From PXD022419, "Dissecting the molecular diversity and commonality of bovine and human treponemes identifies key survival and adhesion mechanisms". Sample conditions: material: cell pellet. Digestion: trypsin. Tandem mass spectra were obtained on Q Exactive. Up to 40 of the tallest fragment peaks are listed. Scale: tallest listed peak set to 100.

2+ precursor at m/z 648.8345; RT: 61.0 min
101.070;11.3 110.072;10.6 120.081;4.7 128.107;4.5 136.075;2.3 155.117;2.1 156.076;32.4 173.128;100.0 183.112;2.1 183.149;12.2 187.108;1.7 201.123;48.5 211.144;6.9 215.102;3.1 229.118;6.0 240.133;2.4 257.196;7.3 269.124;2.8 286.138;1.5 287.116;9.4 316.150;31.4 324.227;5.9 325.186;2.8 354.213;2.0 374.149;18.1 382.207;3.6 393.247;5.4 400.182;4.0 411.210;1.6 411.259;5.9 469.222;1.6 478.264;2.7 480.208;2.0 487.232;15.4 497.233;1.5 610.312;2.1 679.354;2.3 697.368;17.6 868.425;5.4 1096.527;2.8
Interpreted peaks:
a(2)	173.128
b(2)	201.123
y(1)	156.076
b(3)	316.150
y(3)	374.149
y(6)	697.368
y(4)	487.232
PI-28 internal	183.149
imm. H	110.072
y(2)	287.116
PI internal	211.144
DI internal	229.118
PIL internal	324.227
PILS internal	411.259
y(8)	868.425
DIGN internal	400.182
IGNP internal	382.207
VD internal	215.102
GNP internal	269.124
NPI internal	325.186
b(2)-18	183.112
VD-28 internal	187.108
y(4)-18	469.222
DIG internal	286.138
Assignment: TVDIGNPILSMH
Chance of being right: 0.99
Next best: -
Theoretical neutral mass: 1295.6544 Da; Precursor error: +0.1 ppm; Bonds covered: 8 of 11; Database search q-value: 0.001; From protein: M18 family aminopeptidase (HMPREF9195_01583, A0AA87NQY1); Location: 402-413; Neutral mass: 1295.654 Da; Termini: one end was not made by the enzyme